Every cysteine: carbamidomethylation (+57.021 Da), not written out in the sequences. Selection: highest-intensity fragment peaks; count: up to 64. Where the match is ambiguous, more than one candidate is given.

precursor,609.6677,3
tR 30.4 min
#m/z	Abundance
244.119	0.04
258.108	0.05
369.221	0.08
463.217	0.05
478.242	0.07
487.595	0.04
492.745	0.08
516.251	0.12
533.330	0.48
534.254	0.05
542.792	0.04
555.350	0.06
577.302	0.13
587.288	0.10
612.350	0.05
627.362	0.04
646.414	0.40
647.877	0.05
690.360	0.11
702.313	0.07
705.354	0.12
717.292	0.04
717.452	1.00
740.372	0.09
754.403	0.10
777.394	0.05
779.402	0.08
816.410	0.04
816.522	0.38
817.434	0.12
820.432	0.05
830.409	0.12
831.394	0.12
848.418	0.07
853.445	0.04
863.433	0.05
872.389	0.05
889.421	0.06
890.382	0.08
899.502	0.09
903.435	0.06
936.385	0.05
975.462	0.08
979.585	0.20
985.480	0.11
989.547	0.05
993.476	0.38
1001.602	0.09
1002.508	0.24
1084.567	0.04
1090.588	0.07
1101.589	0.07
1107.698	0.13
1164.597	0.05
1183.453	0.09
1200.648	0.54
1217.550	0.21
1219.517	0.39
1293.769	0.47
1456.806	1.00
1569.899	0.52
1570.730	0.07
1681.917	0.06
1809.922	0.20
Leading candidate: EQLYADKYVALTTALK
Posterior probability: 99%
Lower-ranked matches: none found
Monoisotopic mass: 1825.9826 Da
Explained intensity: 52%
Bond coverage: 8 of 15
Residues whose order the peaks leave open: E1-Q2, A5-K7, T12-K16
Fragment annotation: 258.108 (b_2); 463.217 (LYAD internal); 516.251 (b_4-18); 533.330 (y_5); 534.254 (b_4); 587.288 (b_5-18); 646.414 (y_6); 702.313 (b_6-18); 717.452 (y_7); 740.372 (b_13-17^2); 816.522 (y_8); 830.409 (b_7-18); 831.394 (b_7-17); 848.418 (b_7); 979.585 (y_9); 993.476 (b_8-18); 1456.806 (y_13); 1569.899 (y_14)

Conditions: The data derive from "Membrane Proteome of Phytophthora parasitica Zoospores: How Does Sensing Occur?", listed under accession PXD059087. The sample comes from Phytophthora nicotianae. Sample details: material: zoospore flagella membrane fraction; time: zoospore stage; medium: V8 liquid medium, then 2% water agar for 7 days, zoospores released in water; extract: membrane-enriched (Mem-PER), SDS-PAGE gel band in-gel tryptic digest. The sample was digested using trypsin. Measured on timsTOF Pro.